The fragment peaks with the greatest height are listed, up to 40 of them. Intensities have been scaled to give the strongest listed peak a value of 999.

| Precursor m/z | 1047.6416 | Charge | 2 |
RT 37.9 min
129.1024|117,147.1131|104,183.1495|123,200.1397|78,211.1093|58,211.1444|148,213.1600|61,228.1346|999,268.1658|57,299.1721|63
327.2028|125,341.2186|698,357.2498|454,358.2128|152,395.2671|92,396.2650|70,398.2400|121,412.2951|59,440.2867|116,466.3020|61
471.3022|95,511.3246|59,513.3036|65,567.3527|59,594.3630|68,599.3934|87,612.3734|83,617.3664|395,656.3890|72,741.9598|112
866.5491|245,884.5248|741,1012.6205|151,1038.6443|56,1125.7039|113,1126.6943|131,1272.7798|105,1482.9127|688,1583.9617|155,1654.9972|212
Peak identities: 147.11 y1 +K, 357.25 y3 +PI, 617.37 y5 +PY, 884.52 y8 +PGI, 1012.62 y9 +K, 1125.70 y10 +L, 1272.78 y11 +F, 1482.91 y13 +PL, 741.96 y13 2+, 1583.96 y14 +T, 1655.00 y15 +A, 228.13 b2 +LN, 341.22 b3 +L, 440.29 b4 +V, 511.32 b5 +A, 612.37 b6 +T, 129.10 y1-H2O, 211.11 b2-NH3, 594.36 b6-H2O, 200.14 a2, 412.30 a4, 1038.64 precursor-H2O 2+, 183.15 internal-PL-CO, 211.14 internal-PL, 213.16 internal-LV, 268.17 internal-PGI, 327.20 internal-NLV, 358.21 internal-PLF, 398.24 internal-NLVA, 599.39 internal-PLFLK
Shortlist:
1. LNLVATPLFLKPGIPYPIK (confidence 99%)
Mods: none | Formula: C104H168N22O23 | Calculated monoisotopic mass: 2093.2653 Da | Error: +1.6 ppm | From protein: Complement C5 (C5, P01031)

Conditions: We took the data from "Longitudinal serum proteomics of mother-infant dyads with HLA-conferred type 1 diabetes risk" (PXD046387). Material from Homo sapiens was analysed. Serum proteomes were profiled longitudinally in mother-infant dyads with HLA-conferred type 1 diabetes susceptibility, where infants were weaned to extensively hydrolyzed or regular infant formula. Maternal samples were taken in pregnancy, at delivery and postpartum, and infant samples from cord blood onward, to study feeding effects, dyad correlations and perinatal and age-related changes. The sample: material: serum; clinical group: HLA-conferred type 1 diabetes risk; time: time of delivery. The protease here was trypsin. Peptides were fragmented with HCD and the spectra were recorded on Q Exactive HF.